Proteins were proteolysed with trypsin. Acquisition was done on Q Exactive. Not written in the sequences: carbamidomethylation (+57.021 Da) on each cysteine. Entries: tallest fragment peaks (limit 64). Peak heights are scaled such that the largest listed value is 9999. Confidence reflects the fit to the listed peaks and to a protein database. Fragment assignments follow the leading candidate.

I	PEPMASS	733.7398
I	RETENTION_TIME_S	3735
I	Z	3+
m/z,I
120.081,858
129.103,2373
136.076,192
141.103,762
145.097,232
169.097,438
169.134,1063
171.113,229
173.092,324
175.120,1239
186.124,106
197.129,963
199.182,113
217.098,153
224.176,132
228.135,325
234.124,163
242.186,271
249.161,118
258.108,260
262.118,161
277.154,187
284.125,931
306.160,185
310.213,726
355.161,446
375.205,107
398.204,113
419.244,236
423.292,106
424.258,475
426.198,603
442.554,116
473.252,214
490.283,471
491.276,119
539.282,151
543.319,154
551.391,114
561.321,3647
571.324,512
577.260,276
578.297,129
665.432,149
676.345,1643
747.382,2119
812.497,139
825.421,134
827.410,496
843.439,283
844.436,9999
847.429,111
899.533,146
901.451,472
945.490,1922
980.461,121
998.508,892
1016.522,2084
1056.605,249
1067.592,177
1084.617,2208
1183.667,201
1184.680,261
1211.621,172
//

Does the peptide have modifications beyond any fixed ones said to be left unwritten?
No modifications to list.

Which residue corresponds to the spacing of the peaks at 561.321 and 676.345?
Measured gap 115.024 versus residue mass 115.027: a match to aspartate (D).

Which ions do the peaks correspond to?
y1 175.120
y2 306.160
y3 419.244
y4 490.283
y5 561.321
y6 676.345
y7 747.382
y8 844.436
y9 945.490
y9++ 473.252
y10 1016.522
b2 242.186
b5 551.391
b6 665.432
b7 812.497
b8 899.533
b11 1084.617
y8-NH3 827.410
y10-H2O 998.508
y12-NH3++ 578.297
y13-H2O 1211.621
b2-H2O 224.176
b11-NH3 1067.592
internal PA-CO 141.103
internal AT-CO 145.097
internal PA 169.097
internal PV-CO 169.134
internal VA 171.113
internal AT 173.092
internal PV 197.129
internal LN 228.135
internal NF-CO 234.124
internal ADA 258.108
internal NF 262.118
internal PAD 284.125
internal LPV 310.213
internal PADA 355.161
internal LNF 375.205
internal PVLN 424.258
internal PADAA 426.198
internal PADAAL 539.282
internal PVLNF 571.324
imm. F 120.081

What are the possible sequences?
KLPVLNFSAGGVATPADAALMR 0.99

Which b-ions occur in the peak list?
b2, b5, b6, b7, b8 and b11.

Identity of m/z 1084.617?
The ion at m/z 1084.617 is b11, corresponding to the first 11 residues (KLPVLNFSAGG), charge 1+.

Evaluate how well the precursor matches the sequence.
The error is +4.3 ppm relative to the theoretical m/z of 733.7367.

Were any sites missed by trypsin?
After K1; 1 in total.